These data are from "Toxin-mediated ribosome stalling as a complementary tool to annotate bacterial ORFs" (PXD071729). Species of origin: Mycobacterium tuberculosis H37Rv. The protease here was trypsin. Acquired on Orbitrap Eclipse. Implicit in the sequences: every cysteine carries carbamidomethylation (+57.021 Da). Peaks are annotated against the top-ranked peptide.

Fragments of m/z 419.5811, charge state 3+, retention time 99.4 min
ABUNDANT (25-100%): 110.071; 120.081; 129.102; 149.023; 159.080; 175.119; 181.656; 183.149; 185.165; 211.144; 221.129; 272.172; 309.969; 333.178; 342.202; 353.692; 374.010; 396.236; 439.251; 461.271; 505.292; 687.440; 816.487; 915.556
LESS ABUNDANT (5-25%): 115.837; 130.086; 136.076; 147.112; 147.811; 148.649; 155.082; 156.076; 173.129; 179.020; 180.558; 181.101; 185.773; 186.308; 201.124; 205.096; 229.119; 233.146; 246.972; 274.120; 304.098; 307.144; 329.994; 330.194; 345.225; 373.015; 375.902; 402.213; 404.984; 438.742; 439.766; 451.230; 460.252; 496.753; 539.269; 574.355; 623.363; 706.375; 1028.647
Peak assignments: 147.112 y1+ +K; 333.178 y3+ +GE; 461.271 y4+ +K; 574.355 y5+ +I; 687.440 y6+ +I; 816.487 y7+ +E; 915.556 y8+ +V; 1028.647 y9+ +L; 375.902 y10+++ +P; 129.102 y1-H2O+; 130.086 y1-NH3+
Proposed peptide: MPLVEIIKGEK
Certainty: 90%
Alternative assignments: none close
Modified residues: none | Molecular formula: C57H101N13O16S | Calculated monoisotopic mass: 1255.7210 Da | Mass error: +0.4 ppm | Cleavages seen: 9 of 10 | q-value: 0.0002 | Taxon: Mycobacterium tuberculosis | Observed mass: 1255.721 Da | Order taken from the database: G9-E10